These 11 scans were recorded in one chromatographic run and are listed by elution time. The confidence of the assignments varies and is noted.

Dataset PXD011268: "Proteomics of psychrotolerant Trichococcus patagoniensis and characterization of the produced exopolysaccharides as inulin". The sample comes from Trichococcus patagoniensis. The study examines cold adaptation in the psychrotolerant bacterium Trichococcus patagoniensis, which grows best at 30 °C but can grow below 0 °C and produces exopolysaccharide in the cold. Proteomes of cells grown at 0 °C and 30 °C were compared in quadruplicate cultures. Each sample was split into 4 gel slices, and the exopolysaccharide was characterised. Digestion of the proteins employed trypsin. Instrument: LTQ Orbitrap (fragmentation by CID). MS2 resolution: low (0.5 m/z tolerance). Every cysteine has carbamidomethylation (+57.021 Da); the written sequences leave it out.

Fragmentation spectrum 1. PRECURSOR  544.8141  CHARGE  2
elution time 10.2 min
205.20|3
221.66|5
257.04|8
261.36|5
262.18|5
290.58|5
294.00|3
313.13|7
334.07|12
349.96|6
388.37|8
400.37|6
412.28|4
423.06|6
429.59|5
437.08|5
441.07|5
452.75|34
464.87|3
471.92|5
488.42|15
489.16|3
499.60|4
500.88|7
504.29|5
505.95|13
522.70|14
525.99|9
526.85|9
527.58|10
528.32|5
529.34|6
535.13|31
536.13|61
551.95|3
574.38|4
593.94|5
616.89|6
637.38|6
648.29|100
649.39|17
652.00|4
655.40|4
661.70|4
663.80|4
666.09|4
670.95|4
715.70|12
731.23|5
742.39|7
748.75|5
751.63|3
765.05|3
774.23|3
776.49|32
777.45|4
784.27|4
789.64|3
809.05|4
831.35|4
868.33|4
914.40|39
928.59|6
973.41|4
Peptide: LAKKPNFDR
Reliability: 0.90
Molecular formula: C49H81N15O13
Precursor error: -0.2 ppm
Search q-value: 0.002
Observed mass: 1087.614 Da
Order not shown by the fragments: P5-N6, F7-D8
Assignments: [(648.29, "y5"), (536.13, "precursor-18^2"), (914.40, "b8"), (452.75, "y7^2"), (776.49, "y6"), (649.39, "y5 M+1"), (488.42, "y8^2"), (313.13, "b3"), (437.08, "y3"), (777.45, "y6 M+1")]

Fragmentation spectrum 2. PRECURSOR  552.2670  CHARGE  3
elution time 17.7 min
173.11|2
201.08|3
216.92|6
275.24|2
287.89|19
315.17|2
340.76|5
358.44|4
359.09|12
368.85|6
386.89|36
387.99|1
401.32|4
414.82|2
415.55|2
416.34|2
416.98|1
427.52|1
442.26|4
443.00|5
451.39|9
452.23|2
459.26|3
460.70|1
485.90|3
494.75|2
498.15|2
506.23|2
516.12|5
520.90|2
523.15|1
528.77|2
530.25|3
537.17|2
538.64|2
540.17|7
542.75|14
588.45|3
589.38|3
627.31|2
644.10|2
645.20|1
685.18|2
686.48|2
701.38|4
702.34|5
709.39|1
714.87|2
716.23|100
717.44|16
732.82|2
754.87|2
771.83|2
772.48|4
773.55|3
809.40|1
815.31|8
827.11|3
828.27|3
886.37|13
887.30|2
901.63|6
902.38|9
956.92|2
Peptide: IEENERIIQNMEH
Reliability: 0.35
Close rivals: LIDTASMYGNEAGVGR isolated at M+1 (prob. 0.05)
Different peptides fit this precursor.
Observed mass: 1653.779 Da
Assignments (best match): [(530.25, "y4")]

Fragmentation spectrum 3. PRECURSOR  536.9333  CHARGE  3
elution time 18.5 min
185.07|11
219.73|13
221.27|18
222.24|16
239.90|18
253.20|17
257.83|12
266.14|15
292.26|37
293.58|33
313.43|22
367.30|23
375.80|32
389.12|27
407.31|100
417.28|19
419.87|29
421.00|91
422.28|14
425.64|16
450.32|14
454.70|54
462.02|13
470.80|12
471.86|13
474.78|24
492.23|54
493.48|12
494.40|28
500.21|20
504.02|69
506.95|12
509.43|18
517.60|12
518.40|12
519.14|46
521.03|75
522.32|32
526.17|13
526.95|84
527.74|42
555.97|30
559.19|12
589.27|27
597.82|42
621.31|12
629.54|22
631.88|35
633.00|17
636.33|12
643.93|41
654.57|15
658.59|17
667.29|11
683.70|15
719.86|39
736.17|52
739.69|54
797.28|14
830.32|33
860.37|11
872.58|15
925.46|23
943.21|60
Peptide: no reliable match
Observed mass: 1607.778 Da

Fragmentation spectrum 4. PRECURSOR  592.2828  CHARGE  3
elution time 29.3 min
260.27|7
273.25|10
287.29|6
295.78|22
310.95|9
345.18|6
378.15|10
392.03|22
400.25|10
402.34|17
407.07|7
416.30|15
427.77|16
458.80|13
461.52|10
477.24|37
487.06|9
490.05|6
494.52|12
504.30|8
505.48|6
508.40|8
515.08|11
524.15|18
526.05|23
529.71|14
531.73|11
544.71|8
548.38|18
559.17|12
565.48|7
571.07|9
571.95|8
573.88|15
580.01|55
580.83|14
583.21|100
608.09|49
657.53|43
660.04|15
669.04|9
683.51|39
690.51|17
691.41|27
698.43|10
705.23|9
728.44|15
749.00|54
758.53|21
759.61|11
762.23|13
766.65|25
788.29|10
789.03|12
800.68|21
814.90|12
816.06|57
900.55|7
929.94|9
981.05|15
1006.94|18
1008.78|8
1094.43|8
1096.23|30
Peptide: GSSDDKGPTMAAYYALK
Reliability: 0.85
Molecular formula: C77H119N19O27S
Precursor error: +1.2 ppm
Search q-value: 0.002
Observed mass: 1773.827 Da
Order not shown by the fragments: G1-S2, S3-K6, G7-M10, A12-A15
Assignments: [(816.06, "y15^2"), (657.53, "y12^2 or y5"), (477.24, "y13^3 or y4-17"), (295.78, "b6^2"), (758.53, "b15^2"), (524.15, "b11^2"), (728.44, "y6"), (814.90, "b16^2"), (400.25, "y7^2"), (260.27, "y2")]

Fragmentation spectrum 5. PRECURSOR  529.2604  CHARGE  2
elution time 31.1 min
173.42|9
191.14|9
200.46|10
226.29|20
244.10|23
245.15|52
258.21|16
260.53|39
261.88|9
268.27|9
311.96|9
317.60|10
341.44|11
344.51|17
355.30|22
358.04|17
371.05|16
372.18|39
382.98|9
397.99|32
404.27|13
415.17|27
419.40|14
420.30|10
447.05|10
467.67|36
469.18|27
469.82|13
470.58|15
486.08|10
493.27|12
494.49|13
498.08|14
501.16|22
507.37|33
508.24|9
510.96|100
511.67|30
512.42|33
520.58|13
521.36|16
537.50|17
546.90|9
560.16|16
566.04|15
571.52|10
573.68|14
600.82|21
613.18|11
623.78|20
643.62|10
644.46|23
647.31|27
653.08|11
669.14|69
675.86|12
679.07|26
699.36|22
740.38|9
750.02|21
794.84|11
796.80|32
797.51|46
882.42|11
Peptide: IFGELCYR
Reliability: 0.35
Observed mass: 1056.506 Da
Assignments: [(797.51, "y6"), (560.16, "b5"), (498.08, "y3"), (520.58, "precursor-18^2"), (447.05, "b4"), (740.38, "y5")]

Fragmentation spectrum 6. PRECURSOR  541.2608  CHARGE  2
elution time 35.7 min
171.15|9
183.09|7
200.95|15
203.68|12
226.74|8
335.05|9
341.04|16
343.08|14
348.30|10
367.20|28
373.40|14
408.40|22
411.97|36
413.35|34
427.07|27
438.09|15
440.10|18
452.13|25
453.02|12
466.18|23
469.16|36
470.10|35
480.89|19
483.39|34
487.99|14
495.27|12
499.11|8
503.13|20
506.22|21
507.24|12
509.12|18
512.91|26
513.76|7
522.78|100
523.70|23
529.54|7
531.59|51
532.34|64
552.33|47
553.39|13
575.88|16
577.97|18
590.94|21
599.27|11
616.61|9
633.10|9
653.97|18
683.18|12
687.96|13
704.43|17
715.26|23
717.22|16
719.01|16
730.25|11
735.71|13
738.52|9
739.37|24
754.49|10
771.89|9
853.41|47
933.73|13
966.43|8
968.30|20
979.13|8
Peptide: LDNWWYGK
Reliability: 0.85
Molecular formula: C53H68N12O13
Precursor error: +3.8 ppm
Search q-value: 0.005
Observed mass: 1080.507 Da
Order not shown by the fragments: Y6-K8
Assignments: [(532.34, "precursor-18^2"), (853.41, "y6"), (367.20, "y3"), (739.37, "y5"), (715.26, "b5"), (968.30, "y7"), (343.08, "b3")]

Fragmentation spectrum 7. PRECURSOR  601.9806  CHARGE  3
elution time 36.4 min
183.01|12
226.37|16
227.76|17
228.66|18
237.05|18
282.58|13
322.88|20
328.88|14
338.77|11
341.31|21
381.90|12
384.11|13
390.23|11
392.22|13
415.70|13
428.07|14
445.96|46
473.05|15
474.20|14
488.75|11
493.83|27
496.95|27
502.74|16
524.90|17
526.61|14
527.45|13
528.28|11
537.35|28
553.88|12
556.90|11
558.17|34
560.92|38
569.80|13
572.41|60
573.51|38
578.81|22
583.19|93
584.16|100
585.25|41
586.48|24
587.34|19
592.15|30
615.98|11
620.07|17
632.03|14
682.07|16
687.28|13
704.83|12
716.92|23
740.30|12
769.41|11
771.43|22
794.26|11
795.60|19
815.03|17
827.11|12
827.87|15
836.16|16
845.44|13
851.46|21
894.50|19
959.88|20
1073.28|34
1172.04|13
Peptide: no peptide assigned
Observed mass: 1802.920 Da

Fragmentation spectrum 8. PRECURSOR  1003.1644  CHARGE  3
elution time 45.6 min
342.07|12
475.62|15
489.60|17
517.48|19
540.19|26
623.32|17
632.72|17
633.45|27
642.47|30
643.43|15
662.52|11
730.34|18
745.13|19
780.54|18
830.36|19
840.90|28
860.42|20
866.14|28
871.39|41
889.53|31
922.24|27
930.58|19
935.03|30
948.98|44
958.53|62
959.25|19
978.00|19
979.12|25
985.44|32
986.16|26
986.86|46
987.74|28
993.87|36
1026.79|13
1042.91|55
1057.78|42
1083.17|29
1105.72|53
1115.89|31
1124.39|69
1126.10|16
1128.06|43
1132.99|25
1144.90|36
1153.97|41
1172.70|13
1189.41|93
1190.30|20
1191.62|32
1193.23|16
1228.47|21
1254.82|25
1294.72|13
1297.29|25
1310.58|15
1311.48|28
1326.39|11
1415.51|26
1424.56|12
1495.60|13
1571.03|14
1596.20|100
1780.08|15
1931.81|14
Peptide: AGAWIQGQSLSEPVAFSENLYLEPGSEK
Reliability: 0.40
Observed mass: 3006.471 Da
Assignments: [(986.86, "b19^2"), (1311.48, "y24^2"), (922.24, "y8"), (1228.47, "b12"), (517.48, "y5"), (978.00, "b19-18^2"), (1780.08, "y16"), (1495.60, "b15 or y13-17"), (1172.70, "b22-18^2"), (1294.72, "b24^2"), (1424.56, "b14")]

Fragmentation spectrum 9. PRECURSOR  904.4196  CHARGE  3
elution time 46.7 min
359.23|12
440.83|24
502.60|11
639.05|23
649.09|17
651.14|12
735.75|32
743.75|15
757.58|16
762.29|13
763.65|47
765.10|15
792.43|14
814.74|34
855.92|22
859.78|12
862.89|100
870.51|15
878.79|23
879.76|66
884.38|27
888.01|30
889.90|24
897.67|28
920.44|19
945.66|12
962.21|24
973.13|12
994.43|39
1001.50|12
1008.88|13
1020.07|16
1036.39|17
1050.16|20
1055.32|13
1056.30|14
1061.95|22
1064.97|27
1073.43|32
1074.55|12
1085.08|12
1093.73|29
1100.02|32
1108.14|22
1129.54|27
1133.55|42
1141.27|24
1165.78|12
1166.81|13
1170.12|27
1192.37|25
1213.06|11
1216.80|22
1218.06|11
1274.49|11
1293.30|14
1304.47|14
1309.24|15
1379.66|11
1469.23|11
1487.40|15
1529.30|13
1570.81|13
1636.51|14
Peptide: no peptide assigned
Observed mass: 2710.237 Da

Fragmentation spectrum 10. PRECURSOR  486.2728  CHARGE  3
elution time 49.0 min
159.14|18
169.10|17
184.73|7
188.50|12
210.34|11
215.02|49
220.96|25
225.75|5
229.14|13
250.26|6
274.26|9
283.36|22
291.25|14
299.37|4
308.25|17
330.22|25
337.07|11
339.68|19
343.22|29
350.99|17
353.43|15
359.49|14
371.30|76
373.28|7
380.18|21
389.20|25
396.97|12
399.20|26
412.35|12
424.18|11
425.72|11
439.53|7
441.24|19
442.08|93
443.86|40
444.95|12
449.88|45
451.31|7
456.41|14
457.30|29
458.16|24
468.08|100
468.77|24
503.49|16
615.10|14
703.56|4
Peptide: no confident match
Observed mass: 1455.797 Da

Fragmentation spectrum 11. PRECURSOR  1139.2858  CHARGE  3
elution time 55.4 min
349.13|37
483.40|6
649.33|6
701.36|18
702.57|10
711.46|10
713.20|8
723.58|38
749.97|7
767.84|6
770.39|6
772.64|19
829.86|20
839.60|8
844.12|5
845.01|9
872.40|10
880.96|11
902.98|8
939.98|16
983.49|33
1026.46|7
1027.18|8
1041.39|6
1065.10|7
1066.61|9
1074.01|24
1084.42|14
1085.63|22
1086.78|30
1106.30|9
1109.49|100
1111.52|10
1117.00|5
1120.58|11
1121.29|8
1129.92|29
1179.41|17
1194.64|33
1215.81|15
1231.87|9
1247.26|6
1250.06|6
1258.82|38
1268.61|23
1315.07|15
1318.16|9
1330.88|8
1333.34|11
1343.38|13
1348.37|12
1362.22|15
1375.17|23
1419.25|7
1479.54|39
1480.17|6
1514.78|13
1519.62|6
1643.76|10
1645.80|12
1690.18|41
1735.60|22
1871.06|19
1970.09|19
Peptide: no reliable match
Observed mass: 3414.836 Da